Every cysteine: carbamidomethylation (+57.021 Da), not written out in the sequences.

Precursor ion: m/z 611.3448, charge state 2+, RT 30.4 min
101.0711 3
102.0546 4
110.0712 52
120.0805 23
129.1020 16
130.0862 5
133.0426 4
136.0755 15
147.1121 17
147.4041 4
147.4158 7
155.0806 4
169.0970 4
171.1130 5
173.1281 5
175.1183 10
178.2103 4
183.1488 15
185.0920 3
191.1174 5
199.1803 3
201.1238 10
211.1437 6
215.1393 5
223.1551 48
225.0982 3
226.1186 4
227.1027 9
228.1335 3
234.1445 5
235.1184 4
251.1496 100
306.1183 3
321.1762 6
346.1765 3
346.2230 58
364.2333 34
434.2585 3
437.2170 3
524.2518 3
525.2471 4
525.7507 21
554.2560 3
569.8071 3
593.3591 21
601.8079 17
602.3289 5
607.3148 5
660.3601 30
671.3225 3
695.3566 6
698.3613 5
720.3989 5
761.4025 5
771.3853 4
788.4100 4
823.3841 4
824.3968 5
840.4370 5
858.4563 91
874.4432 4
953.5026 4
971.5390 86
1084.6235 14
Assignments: y1 (147.1121), y2 (234.1445), y3 (321.1762), y4 (434.2585), y6 (660.3601), y7 (761.4025), y8 (858.4563), y9 (971.5390), y10 (1084.6235), b2 (251.1496), b3 (364.2333), y1-H2O (129.1020), y1-NH3 (130.0862), y8-H2O (840.4370), b3-H2O (346.2230), a2 (223.1551), internal-LS-CO (173.1281), internal-LP-CO (183.1488), internal-LS (201.1238), internal-LP (211.1437), internal-PE (227.1027), imm E (102.0546), imm H (110.0712)
ID: HLLPTPELSSK, 0.99
Bond coverage: 9 of 10 | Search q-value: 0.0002 | Observed mass: 1220.675 Da | Residues whose order the peaks leave open: P6-E7

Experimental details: Conditions of this sample: run type: standard; material: synthetic tryptic peptide pool. The fragmentation method was HCD, and the measurements were made on Orbitrap Fusion ETD. These are synthetic peptides, not a digest.